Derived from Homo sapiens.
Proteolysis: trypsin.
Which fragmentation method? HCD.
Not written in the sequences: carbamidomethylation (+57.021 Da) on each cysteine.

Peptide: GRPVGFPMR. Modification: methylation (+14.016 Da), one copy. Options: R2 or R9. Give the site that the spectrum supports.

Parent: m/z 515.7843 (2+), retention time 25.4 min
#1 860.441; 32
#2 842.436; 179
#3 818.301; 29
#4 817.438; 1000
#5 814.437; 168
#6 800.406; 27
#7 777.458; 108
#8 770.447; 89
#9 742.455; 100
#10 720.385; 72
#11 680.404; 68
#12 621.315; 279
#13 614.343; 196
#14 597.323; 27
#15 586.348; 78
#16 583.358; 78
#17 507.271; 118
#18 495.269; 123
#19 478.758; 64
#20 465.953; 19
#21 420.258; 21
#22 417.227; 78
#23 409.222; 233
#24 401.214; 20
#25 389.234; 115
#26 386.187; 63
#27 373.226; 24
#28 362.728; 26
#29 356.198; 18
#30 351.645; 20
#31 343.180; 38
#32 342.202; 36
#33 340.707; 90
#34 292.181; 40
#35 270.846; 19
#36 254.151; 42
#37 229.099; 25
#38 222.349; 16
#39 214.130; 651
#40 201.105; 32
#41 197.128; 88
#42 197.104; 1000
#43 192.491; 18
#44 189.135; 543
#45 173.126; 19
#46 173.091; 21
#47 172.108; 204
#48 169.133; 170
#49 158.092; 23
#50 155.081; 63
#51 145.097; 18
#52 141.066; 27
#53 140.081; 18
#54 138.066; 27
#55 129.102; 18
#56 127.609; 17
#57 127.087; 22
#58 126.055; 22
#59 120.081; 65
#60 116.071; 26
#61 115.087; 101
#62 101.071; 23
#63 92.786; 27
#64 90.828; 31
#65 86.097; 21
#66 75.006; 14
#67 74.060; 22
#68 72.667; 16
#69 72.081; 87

y1 at 189.135, b2 at 214.130 and y7 at 817.438: consistent with R9, not with R2. site: R9 | peptide: GRPVGFPMR[+14.0157].

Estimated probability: 99%
Marked peaks:
immonium V	72.081
immonium F	120.081
internal PV-CO	169.133
y1-NH3	172.108
y1	189.135
b2-NH3	197.104
internal PV	197.128
internal PM-CO	201.105
b2	214.130
internal PM	229.099
internal PVG	254.151
b7^2	356.198
y7^2	409.222
y3	417.227
y8-NH3^2	478.758
precursor-NH3^2	507.271
a6	586.348
b6	614.343
y5	621.315
y6	720.385
y7-NH3	800.406
a8	814.437
y7	817.438
b8	842.436